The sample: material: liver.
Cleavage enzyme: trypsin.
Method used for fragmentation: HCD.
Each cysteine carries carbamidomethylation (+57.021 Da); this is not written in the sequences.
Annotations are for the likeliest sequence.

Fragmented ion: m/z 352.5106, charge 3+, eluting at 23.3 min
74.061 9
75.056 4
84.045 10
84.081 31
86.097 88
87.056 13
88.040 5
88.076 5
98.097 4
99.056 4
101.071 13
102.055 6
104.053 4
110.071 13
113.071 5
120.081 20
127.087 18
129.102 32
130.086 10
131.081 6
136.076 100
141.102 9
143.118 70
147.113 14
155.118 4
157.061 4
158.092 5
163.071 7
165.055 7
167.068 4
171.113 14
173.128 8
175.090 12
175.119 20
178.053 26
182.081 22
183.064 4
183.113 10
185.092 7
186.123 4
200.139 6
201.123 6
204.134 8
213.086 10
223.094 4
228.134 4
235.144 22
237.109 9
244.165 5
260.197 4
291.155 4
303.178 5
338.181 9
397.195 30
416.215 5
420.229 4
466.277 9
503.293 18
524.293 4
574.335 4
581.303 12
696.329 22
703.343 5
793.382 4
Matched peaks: 175.119 [y1 +R] | 338.181 [y2 +Y] | 466.277 [y3 +K] | 581.303 [y4 +D] | 291.155 [y4++] | 696.329 [y5 +D] | 793.382 [y6 +P] | 397.195 [y6++] | 158.092 [y1-NH3] | 235.144 [a2] | 84.081 [K-NH3 immonium] | 88.040 [D immonium] | 136.076 [Y immonium]
Candidates:
#1 VYPDDKYR (99%)
Intensity explained: 32% | Bond coverage: 6 of 7 | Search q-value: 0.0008 | Observed mass: 1054.510 Da | Specificity: one end was not made by the enzyme